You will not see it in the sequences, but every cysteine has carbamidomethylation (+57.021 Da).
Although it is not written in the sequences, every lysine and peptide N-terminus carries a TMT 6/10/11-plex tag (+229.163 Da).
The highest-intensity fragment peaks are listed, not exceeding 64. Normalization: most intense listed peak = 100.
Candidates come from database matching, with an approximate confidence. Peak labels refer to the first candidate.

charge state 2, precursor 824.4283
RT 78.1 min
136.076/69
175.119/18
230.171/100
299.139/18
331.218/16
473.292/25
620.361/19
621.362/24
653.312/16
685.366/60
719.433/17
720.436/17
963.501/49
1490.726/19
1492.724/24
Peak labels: y1 +R at 175.119, y5 at 685.366, b1 +T at 331.218, b3 +AA at 473.292, b4 +F at 620.361, b5 +V at 719.433, b7 +ED at 963.501, imm Y at 136.076, tag ion at 230.171
Top candidate: TAAFVEDLAYYR (prob. 0.99)
Modifications: only the fixed ones | Matched intensity: 76% | Bonds covered: 6 of 11 | Source protein: Uncharacterized protein col6a3 isoform X1 (col6a3, A0AC58GGD6) | Organism: Danio rerio | Order not shown by the fragments: E6-D7, L8-Y11

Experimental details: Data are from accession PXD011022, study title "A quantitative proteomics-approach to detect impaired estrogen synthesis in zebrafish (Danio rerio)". Sample organism: Danio rerio. Experimental condition: material: testis; time: 21 days exposure. Enzyme used for proteolysis: trypsin. Analysis was carried out on Q Exactive.